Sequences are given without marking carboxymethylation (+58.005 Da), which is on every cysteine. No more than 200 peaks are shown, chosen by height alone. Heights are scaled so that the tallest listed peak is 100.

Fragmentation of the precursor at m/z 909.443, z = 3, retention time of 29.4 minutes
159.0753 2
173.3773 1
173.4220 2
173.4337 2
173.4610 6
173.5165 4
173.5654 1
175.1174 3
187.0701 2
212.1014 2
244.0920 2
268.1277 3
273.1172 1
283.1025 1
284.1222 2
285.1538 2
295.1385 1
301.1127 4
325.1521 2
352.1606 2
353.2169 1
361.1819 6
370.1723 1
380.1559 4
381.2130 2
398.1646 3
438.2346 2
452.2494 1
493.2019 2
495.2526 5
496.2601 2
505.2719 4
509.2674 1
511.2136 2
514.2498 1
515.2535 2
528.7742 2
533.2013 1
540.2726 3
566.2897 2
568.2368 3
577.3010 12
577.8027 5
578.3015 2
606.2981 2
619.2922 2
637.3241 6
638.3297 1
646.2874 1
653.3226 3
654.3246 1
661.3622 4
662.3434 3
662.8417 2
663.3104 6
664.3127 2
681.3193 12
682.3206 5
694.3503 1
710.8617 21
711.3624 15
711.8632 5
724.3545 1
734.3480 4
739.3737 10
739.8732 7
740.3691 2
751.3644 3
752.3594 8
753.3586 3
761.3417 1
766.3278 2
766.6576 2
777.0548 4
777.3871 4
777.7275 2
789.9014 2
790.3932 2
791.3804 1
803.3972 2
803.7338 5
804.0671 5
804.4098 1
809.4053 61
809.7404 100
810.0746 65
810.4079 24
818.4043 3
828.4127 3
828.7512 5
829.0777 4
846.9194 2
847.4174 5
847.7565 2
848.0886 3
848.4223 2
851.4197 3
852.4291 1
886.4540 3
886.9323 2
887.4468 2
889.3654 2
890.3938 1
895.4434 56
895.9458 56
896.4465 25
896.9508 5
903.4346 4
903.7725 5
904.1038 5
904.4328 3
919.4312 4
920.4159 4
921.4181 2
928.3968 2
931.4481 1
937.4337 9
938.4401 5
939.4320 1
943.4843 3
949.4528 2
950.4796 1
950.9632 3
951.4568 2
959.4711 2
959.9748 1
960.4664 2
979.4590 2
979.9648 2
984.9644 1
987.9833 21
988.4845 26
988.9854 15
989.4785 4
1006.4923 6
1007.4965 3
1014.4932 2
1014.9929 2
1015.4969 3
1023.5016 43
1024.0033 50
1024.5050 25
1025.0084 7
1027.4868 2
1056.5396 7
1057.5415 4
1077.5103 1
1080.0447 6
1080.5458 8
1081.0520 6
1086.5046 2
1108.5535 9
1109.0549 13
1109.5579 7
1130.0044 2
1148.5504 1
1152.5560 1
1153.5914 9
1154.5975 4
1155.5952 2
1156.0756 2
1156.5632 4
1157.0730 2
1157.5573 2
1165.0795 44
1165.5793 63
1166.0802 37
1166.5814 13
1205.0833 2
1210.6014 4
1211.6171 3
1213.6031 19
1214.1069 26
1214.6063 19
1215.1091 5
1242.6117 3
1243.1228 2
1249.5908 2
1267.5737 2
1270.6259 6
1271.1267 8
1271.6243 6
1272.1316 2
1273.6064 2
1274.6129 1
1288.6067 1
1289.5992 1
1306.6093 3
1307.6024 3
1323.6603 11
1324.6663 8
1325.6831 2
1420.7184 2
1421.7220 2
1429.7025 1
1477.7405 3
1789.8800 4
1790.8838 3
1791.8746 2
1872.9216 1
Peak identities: none made
ID: no peptide assigned
Measured neutral mass: 2725.307 Da

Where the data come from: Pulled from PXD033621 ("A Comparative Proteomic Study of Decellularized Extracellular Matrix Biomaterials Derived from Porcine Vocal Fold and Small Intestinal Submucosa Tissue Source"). The origin of the sample is Sus scrofa. Recorded for this sample: material: vocal fold; treatment: decellularized. enzyme=trypsin. For these measurements the instrument was Orbitrap Fusion.